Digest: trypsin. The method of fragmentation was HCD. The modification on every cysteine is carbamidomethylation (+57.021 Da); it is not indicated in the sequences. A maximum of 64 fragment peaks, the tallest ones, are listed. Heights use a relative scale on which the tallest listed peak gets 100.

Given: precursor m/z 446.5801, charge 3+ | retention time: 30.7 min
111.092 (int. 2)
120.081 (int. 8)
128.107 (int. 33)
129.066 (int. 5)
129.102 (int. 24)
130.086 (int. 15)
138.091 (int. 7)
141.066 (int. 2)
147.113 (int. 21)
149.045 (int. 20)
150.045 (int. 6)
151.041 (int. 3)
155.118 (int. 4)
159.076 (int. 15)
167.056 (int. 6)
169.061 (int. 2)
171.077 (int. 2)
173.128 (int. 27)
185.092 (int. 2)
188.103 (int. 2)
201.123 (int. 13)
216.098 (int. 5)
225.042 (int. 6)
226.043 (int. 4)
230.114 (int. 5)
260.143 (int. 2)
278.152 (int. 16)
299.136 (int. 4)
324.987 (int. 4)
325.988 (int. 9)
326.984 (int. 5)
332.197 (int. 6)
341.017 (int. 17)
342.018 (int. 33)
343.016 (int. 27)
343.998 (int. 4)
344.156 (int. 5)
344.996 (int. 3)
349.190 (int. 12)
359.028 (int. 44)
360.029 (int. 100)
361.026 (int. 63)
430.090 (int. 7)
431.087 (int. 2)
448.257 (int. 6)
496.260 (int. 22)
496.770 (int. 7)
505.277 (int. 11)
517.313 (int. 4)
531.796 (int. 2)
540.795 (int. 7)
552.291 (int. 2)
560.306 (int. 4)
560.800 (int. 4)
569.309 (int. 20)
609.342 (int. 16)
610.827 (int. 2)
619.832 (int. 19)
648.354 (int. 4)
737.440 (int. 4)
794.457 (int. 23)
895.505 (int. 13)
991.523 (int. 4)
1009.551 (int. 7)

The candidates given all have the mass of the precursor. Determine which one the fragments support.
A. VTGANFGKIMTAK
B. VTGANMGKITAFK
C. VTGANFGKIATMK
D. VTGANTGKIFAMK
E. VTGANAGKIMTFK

Which one? D, VTGANTGKIFAMK.

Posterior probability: 0.99
Peak identities: y1 (147.11), y2 (278.15), y3 (349.19), y4 (496.26), y5 (609.34), y6 (737.44), y7 (794.46), y8 (895.51), y8(2+) (448.26), y9 (1009.55), y9(2+) (505.28), y10(2+) (540.80), y11(2+) (569.31), y12(2+) (619.83), b2 (201.12), y1-H2O (129.10), y1-NH3 (130.09), y2-H2O (260.14), y9-NH3(2+) (496.77), y10-H2O(2+) (531.80), y11-H2O(2+) (560.31), y11-NH3(2+) (560.80), y12-H2O(2+) (610.83), a2 (173.13), int TGA (230.11), int IFA (332.20), int TGAN (344.16), imm(F) (120.08)